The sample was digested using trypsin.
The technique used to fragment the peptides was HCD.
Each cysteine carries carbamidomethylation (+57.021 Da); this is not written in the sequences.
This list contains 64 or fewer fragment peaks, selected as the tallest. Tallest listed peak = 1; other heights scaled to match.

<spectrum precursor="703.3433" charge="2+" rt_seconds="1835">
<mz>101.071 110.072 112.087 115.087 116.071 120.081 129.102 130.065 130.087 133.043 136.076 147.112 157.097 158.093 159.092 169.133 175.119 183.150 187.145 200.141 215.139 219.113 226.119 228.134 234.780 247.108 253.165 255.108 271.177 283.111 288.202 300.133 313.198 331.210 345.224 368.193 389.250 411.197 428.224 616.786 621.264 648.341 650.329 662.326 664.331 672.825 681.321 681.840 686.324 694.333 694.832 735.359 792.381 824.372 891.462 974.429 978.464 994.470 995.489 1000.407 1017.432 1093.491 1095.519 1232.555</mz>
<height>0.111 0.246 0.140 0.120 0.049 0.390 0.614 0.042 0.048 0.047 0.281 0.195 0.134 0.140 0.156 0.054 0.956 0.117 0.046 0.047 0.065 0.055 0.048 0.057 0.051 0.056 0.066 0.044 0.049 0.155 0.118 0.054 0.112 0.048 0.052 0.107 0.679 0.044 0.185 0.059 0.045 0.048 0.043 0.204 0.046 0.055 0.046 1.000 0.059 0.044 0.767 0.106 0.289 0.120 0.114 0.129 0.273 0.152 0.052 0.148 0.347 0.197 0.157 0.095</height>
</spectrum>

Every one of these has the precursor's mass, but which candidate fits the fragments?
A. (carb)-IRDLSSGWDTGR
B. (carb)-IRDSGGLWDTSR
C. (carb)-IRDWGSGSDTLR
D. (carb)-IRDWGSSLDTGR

Selected: C, (carb)-IRDWGSGSDTLR.

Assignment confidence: 99%
Peaks accounted for: 175.119 [y1+ +R], 288.202 [y2+ +L], 389.250 [y3+ +T], 735.359 [y7+], 792.381 [y8+ +G], 978.464 [y9+ +W], 1093.491 [y10+ +D], 157.097 [b1+ +(carb)-I], 313.198 [b2+ +R], 428.224 [b3+ +D], 1017.432 [b9+], 158.093 [y1-NH3+], 271.177 [y2-NH3+], 1232.555 [y11-NH3+], 616.786 [y11-NH3++], 411.197 [b3-NH3+], 1000.407 [b9-NH3+], 129.102 [a1+], 694.333 [precursor-H2O++], 694.832 [precursor-NH3++], 187.145 [internal TL-CO], 215.139 [internal TL], 112.087 [immonium R-NH3], 159.092 [immonium W]